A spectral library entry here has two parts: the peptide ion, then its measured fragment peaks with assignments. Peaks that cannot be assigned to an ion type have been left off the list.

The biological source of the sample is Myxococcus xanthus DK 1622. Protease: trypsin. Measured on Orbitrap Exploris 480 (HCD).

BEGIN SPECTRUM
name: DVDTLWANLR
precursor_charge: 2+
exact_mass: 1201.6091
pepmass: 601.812
mass/charge          RA  Annotation
   288.2036           5         y2+
   330.1280          11         b3+
   402.2471           5         y3+
   413.1678          18     b4-H2O+
   431.1761          15         b4+
   456.2536           3     y4-NH3+
   473.2835          33         y4+
   485.7621           5    y8-H2O++
   526.2458           8     b5-H2O+
   544.2660           5         b5+
   592.8142           4  prec-H2O++
   642.3386           5     y5-NH3+
   659.3624         100         y5+
   772.4432          28         y6+
   873.4958          23         y7+
   970.5002           8     y8-H2O+
   988.5217          55         y8+
  1087.5947           5         y9+
END SPECTRUM
Probability correct: 0.99

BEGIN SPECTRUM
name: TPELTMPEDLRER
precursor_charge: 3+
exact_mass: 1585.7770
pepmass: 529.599
mass/charge          RA  Annotation
   287.1772          68        y4++
   310.1428           8     b3-H2O+
   328.1500          20         b3+
   340.1888           7     int PEL
   400.2095          15    y6-H2O++
   441.2359           7         b4+
   449.2286           8    y7-NH3++
   457.7386          52        y7++
   495.9179          96      y12+++
   523.2597          31        y8++
   573.7830          90        y9++
   630.3245         100       y10++
   671.3525           7     y5-NH3+
   685.8393          20   y11-H2O++
   694.8463          95       y11++
   743.3719          25       y12++
END SPECTRUM
Probability correct: 0.99

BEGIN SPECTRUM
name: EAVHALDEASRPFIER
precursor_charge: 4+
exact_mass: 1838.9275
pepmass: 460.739
mass/charge          RA  Annotation
   304.1631          10         y2+
   308.1713           6     int AVH
   331.1875           7        y5++
   409.2377           5        y6++
   417.2468          10         y3+
   419.2038          43     b4-H2O+
   437.2151           7         b4+
   444.2437           5    y7-NH3++
   452.7541          79        y7++
   479.2642           4    y8-H2O++
   488.2723         100        y8++
   490.2399          61     b5-H2O+
   514.2664          15      y13+++
   543.7886          24    y9-H2O++
   547.2887           6      y14+++
   552.7943          54        y9++
   570.9695           3      y15+++
   601.3011           8   y10-H2O++
   603.3239          25     b6-H2O+
   610.3048          48       y10++
   661.3683          20         y5+
   666.8489           7       y11++
   702.3698          10       y12++
   718.3527          32     b7-H2O+
   847.3974           8     b8-H2O+
END SPECTRUM
Probability correct: 0.99